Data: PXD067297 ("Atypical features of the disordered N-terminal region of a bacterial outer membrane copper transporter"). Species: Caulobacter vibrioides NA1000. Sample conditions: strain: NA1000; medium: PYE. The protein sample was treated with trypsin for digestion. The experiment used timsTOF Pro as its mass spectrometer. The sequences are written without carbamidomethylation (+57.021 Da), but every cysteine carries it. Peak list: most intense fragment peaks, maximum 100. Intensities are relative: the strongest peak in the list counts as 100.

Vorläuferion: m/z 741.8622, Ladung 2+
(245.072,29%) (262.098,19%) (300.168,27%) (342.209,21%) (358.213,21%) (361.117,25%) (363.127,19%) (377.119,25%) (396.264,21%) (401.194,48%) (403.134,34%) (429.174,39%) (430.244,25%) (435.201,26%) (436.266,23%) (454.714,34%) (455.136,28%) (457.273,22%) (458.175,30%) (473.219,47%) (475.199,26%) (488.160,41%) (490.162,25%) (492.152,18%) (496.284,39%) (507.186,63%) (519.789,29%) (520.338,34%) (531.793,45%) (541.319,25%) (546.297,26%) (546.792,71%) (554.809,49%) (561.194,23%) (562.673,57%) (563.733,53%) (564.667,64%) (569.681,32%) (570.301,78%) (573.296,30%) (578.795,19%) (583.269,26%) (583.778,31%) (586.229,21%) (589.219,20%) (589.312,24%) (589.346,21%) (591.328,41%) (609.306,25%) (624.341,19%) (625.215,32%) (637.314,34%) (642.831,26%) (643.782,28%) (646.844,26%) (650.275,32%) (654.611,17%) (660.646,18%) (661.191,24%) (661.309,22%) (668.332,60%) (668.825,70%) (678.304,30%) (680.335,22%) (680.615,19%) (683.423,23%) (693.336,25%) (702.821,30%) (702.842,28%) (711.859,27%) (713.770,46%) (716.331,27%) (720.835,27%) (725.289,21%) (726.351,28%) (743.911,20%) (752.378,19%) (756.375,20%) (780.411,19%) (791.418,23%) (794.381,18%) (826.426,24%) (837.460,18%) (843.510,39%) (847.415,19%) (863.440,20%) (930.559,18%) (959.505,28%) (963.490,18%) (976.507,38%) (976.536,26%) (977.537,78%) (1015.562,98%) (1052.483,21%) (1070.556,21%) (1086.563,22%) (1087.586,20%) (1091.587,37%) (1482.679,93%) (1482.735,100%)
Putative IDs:
1. LWLHQANINMNE - 45%
Neutral mass: 1481.710 Da
Peaks accounted for: y2 = 262.098, y4 = 507.186, b2 = 300.168, b7 = 863.440, b8 = 976.536, b11²⁺ = 668.332, y2-NH3 = 245.072, y4-NH3 = 490.162, y10-H2O²⁺ = 583.269, y10-NH3²⁺ = 583.778, b8-NH3 = 959.505